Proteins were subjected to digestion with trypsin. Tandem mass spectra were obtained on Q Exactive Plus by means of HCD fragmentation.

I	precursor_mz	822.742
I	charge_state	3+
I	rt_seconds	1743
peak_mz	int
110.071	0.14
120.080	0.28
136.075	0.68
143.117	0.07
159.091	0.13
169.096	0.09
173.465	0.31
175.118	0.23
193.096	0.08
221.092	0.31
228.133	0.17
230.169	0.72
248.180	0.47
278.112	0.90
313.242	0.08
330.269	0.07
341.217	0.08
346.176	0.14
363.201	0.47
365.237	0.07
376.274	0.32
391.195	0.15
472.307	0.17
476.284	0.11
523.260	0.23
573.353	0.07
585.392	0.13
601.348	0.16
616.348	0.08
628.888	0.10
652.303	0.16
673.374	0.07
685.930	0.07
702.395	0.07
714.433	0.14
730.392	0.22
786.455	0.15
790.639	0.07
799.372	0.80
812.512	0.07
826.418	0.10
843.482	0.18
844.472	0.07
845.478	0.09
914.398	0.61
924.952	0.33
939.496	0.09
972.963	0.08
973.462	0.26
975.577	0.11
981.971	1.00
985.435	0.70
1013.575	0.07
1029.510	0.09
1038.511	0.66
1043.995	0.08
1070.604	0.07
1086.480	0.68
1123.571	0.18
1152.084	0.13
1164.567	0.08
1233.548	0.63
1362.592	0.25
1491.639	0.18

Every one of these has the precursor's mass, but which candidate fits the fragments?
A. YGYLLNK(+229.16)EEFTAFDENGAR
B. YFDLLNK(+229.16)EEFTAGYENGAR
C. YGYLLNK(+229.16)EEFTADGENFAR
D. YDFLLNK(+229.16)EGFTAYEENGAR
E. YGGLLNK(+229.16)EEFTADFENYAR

Candidate E: YGGLLNK(+229.16)EEFTADFENYAR. Per candidate, the matched b and y ions number 4 for A, 2 for B, 4 for C, 2 for D and 20 for E.

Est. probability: 0.99
Assigned peaks:
imm. F	120.080
imm. Y	136.075
y1	175.118
a2	193.096
b2	221.092
int. LN	228.133
whole tag	230.169
b3	278.112
int. LLN	341.217
a4	363.201
b4	391.195
int. NK(+229.16)	472.307
y4	523.260
int. LNK(+229.16)	585.392
int. NK(+229.16)E	601.348
int. K(+229.16)EE	616.348
y5	652.303
int. LNK(+229.16)E	714.433
int. NK(+229.16)EE	730.392
y6	799.372
y7	914.398
y13^2	924.952
y14-H2O^2	972.963
y14-NH3^2	973.462
b7	975.577
y14^2	981.971
y8	985.435
b16^2	1029.510
y15^2	1038.511
y9	1086.480
y17^2	1123.571
y18^2	1152.084
y10	1233.548
y11	1362.592
y12	1491.639